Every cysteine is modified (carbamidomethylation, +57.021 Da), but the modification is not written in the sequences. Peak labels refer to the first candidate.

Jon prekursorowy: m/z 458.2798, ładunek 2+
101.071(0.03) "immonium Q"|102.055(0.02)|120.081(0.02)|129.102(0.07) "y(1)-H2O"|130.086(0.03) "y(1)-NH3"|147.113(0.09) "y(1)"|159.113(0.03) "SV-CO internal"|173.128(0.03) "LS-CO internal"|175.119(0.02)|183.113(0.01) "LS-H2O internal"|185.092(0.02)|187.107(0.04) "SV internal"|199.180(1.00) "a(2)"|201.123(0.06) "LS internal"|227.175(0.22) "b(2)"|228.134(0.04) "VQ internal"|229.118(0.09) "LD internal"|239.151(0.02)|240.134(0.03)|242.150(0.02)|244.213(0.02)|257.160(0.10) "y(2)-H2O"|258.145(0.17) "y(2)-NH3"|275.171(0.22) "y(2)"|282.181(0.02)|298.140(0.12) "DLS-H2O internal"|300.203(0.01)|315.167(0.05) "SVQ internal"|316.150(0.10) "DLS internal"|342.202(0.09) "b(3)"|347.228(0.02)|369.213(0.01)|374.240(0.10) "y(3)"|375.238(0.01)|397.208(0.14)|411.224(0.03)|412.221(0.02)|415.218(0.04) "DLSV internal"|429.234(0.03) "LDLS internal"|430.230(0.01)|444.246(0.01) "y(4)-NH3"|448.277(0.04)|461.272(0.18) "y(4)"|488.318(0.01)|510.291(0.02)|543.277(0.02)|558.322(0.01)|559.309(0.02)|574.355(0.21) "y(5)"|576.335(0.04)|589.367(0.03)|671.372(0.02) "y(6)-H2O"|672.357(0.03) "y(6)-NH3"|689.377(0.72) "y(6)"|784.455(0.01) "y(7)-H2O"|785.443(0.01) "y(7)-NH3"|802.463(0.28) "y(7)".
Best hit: LLDLSVQK 0.99
Mods: none; Molecular formula: C41H74N10O13; Calculated mass: 914.5437 Da; Precursor error: +1.5 ppm; Cleavages seen: 7 of 7; Observed mass: 914.545 Da; Stretches of unproven order: none

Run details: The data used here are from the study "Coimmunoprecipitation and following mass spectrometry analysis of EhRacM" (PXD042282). Source organism: Entamoeba histolytica HM-1:IMSS. Recorded for this sample: strain: HM-1:IMSS; material: trophozoites; genotype: HA-EhRacM overexpression; treatment: DSP crosslinking; medium: BIS medium; extract: anti-HA co-immunoprecipitation eluate. The protease here was trypsin. MS/MS acquired on Orbitrap Fusion Lumos.